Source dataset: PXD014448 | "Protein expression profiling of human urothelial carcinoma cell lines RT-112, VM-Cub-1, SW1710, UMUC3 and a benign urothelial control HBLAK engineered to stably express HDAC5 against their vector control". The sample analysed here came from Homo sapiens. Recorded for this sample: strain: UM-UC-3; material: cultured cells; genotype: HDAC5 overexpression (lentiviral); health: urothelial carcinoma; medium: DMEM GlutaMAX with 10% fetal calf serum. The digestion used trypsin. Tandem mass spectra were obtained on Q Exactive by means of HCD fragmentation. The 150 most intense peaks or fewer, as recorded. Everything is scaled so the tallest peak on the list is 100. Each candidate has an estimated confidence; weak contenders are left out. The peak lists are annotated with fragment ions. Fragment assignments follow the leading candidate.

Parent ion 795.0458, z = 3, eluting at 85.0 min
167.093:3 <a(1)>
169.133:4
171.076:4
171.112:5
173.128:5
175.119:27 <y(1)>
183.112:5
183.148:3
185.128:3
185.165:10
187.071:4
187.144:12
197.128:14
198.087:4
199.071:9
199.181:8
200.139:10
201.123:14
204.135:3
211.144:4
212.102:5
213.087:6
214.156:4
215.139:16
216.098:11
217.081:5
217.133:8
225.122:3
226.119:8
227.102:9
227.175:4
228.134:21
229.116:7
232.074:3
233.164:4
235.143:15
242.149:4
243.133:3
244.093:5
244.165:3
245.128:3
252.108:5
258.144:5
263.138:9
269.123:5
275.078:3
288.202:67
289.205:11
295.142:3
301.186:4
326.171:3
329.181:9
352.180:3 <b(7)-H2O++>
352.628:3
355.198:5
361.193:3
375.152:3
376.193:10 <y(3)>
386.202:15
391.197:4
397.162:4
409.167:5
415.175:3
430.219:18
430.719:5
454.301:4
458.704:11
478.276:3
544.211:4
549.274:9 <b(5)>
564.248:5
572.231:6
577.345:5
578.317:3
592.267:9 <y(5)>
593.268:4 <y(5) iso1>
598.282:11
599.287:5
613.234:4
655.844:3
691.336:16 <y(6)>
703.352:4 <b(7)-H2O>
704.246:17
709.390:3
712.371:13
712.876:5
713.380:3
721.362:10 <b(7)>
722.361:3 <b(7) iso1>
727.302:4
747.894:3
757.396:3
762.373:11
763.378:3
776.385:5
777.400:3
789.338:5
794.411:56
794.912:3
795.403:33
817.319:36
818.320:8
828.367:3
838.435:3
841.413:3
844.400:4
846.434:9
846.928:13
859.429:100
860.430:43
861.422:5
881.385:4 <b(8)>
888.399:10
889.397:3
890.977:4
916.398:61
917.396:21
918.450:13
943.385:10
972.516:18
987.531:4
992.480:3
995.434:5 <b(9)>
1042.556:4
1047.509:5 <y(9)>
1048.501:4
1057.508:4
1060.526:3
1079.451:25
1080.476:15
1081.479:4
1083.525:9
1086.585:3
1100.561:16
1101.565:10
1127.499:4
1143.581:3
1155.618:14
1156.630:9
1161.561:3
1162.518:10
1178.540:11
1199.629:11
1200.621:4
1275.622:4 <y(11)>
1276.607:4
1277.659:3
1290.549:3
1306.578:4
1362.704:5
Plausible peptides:
1. [Carbamidomethyl]-HPSAVTAC[Carbamidomethyl]NLDLENLVTDSNR | very low
2. H[Carbamidomethyl]PSAVTAC[Carbamidomethyl]NLDLENLVTDSNR | very low
These differ only in where the modification sits.
Measured neutral mass: 2382.116 Da